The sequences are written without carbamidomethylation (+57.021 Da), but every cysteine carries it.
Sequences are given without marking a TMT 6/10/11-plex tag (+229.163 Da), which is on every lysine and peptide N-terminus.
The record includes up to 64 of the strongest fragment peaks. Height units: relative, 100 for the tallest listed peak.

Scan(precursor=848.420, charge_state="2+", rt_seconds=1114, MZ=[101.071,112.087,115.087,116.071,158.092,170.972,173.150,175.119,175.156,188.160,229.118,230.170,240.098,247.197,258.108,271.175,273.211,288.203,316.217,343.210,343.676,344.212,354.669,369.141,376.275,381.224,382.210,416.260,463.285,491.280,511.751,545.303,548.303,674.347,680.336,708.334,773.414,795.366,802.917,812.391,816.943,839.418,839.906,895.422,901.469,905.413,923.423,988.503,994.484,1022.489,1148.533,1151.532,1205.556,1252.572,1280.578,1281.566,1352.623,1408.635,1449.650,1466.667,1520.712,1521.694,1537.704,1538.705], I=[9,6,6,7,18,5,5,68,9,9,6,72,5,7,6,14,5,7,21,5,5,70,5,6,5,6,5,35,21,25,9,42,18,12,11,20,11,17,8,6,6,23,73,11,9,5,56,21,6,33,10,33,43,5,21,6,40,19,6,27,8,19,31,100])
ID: NFGCSQVEEQLR
Confidence: 0.99
Molecular formula: C68[13C]4H115N20[15N]O24S
Calculated monoisotopic mass: 1694.8249 Da
Intensity explained: 74%
Organism: Gallus gallus
Peak labels: 839.91 = prec-NH3^2+, 230.17 = tag ion, 344.21 = b1, 175.12 = y1, 923.42 = b6, 1205.56 = y10, 545.30 = y4, 1352.62 = y11, 416.26 = y3, 1022.49 = b7, 1151.53 = b8, 491.28 = b2, 839.42 = prec-H2O^2+, 463.29 = a2, 316.22 = a1, 988.50 = y8, 1280.58 = b9, 708.33 = b4, 1408.64 = b10, 548.30 = b3, 158.09 = y1-NH3, 795.37 = b5, 271.18 = y2-NH3, 674.35 = y5, 773.41 = y6, 680.34 = a4, 895.42 = a6, 1148.53 = y9, 901.47 = y7, 101.07 = immonium Q, 288.20 = y2, 112.09 = immonium R-NH3, 258.11 = int(EQ), 229.12 = int(VE), 240.10 = int(EQ-H2O), 905.41 = b6-H2O

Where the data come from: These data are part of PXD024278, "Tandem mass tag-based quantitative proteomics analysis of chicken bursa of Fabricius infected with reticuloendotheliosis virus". Material from Gallus gallus was analysed. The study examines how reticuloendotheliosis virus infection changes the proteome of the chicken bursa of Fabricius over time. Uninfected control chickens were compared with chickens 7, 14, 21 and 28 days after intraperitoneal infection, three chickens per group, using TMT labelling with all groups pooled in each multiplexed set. Sample conditions: strain: specific-pathogen-free chicken; material: bursa of Fabricius; fraction: 8. The digestion used trypsin. The spectra come from Q Exactive Plus, and fragmentation was by HCD.